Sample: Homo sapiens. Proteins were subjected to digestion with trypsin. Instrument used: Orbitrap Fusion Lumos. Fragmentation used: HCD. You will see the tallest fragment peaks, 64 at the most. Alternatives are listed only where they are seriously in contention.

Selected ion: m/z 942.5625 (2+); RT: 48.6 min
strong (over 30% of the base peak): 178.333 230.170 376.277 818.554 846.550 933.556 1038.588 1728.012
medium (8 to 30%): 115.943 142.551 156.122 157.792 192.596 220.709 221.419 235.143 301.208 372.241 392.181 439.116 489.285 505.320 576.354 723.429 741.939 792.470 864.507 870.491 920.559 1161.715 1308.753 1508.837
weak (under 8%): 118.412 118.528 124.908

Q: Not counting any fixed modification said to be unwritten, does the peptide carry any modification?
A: Affirmative: a TMT 6/10/11-plex tag on the N-terminus, a TMT 6/10/11-plex tag on K4 and a TMT 6/10/11-plex tag on K11.

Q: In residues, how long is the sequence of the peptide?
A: Its length is 11 residues.

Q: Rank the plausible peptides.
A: {"(tmt)-ATSK(tmt)PAFFAEK(tmt)": "99%"}

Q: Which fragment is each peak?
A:
230.170	intact tag
301.208	b1
376.277	y1
489.285	b3
505.320	y2
576.354	y3
723.429	y4
741.939	y9^2
792.470	y10^2
818.554	a4
846.550	b4
870.491	y5
933.556	p-18^2
1038.588	y7
1161.715	b7
1308.753	b8
1508.837	b10

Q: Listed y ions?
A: y1, y2, y3, y4, y5, y7, y9 and y10.

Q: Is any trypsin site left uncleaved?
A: There are none.

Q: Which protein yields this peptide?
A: Annexin A1 (ANXA1, P04083), residues 271 to 281.

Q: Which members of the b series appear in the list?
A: b1, b3, b4, b7, b8 and b10.